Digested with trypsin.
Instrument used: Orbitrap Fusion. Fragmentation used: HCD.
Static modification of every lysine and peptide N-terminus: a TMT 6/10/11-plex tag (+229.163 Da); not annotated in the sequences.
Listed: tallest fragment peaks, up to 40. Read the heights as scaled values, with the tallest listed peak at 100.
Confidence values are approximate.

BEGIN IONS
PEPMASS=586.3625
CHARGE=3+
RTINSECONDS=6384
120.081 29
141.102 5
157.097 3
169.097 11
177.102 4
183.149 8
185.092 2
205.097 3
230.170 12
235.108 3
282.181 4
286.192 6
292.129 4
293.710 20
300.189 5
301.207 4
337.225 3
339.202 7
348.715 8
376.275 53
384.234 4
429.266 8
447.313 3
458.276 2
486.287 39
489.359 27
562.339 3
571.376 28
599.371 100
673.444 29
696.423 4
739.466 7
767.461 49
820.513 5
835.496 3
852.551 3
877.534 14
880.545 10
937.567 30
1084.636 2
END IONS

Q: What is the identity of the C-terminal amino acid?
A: K = lysine.

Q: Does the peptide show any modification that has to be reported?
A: No, none.

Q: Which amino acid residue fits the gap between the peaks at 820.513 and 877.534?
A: gap=57.021; residue=glycine (G); residue mass=57.021

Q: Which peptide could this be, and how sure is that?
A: AQGIPALGFSPIK (confidence 99%)

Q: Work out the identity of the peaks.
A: 120.081 imm. F, 141.102 int. PA-CO, 157.097 int. SP-CO, 169.097 int. PA, 177.102 int. GF-CO, 185.092 int. SP, 205.097 int. GF, 230.170 whole tag, 235.108 int. FS, 282.181 int. IPA, 292.129 int. GFS, 293.710 y3^2, 301.207 b1, 337.225 y4^2, 339.202 int. GIPA, 376.275 y1, 429.266 b2, 486.287 b3, 489.359 y2, 571.376 a4, 599.371 b4, 673.444 y4, 696.423 b5, 739.466 a6, 767.461 b6, 820.513 y5, 852.551 a7, 877.534 y6, 880.545 b7, 937.567 b8, 1084.636 b9

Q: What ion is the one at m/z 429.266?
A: Peak m/z 429.266 -> b2: the first 2 residues (AQ), charge 1+.

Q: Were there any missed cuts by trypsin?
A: No, none.